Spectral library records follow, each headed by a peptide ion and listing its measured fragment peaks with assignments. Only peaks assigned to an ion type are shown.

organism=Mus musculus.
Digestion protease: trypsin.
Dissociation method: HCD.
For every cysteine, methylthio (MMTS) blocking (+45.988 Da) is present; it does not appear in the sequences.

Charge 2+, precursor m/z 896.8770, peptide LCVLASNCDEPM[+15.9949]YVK
235.093	319	a2+
263.088	999	b2+
362.157	714	b3+
409.244	114	y3+
589.337	278	y5-CH4SO+
653.332	492	y5+
1046.402	115	y8+
1183.476	238	y10-CH4SO+
1247.474	292	y10+
1254.515	225	y11-CH4SO+
1318.509	205	y11+
1319.514	240	y11+ isotope
Match probability: 95%